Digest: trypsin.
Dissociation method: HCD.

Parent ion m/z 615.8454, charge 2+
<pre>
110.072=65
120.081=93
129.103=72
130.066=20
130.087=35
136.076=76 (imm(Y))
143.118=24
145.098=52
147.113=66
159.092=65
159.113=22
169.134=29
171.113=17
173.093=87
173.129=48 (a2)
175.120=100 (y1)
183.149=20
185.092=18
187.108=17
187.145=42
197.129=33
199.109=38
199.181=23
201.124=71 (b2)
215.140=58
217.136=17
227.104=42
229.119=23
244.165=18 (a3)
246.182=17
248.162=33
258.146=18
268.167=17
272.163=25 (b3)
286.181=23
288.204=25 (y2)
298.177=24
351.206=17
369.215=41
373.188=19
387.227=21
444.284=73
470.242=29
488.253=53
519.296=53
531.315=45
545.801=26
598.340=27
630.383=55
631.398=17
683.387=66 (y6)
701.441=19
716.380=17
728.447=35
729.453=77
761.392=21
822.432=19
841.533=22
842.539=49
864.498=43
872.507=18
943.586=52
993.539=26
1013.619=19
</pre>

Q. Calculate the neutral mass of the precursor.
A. Result 1229.676 Da; calc: (m/z − 1.00728) × 2.

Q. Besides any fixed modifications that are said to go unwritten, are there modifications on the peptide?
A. No, none.

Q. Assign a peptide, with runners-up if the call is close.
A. SLAYLPSPNLR
Estimated confidence: 98%
Other candidates: nothing close

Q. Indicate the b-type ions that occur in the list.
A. b2 and b3.

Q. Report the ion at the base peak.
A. You are looking at y1 at m/z 175.120, which corresponds to the last residue (R), charge 1+.